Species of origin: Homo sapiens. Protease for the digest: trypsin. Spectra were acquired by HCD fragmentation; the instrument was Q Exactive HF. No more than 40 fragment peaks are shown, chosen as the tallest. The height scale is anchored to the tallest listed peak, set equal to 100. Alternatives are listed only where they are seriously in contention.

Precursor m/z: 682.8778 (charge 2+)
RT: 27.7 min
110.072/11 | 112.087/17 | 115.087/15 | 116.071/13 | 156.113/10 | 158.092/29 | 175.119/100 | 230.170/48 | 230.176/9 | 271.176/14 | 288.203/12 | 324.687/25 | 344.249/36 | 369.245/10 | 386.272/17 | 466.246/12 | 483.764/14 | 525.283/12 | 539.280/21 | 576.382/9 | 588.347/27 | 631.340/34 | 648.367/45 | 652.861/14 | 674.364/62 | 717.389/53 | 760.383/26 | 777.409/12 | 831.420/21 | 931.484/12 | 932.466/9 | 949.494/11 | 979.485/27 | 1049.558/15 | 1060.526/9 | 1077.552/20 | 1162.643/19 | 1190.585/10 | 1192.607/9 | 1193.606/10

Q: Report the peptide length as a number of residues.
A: 9 amino acid residues.

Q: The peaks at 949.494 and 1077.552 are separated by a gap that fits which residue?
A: The interval measures 128.058 and matches glutamine (Q), residue mass 128.059.

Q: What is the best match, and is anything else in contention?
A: [TMT6plex]-RFDEATQLR
How sure: 99%

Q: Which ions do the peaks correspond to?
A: 112.087 is imm R-NH3 | 158.092 is y1-NH3 | 175.119 is y1 | 230.170 is intact tag | 271.176 is y2-NH3 | 288.203 is y2 | 386.272 is b1 | 466.246 is b6-H2O++ | 539.280 is b7++ | 588.347 is y5 | 631.340 is b3-NH3 | 648.367 is b3 | 674.364 is prec-NH3++ | 717.389 is y6 | 760.383 is b4-NH3 | 777.409 is b4 | 831.420 is b5-NH3 | 931.484 is b6-H2O | 932.466 is b6-NH3 | 949.494 is b6 | 979.485 is y8 | 1049.558 is a7 | 1060.526 is b7-NH3 | 1077.552 is b7

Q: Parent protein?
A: ATP-dependent 6-phosphofructokinase, liver type (PFKL, P17858), residues 366 to 374.

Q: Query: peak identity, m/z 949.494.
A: m/z 949.494, ion b6, the first 6 residues (RFDEAT), charge 1+.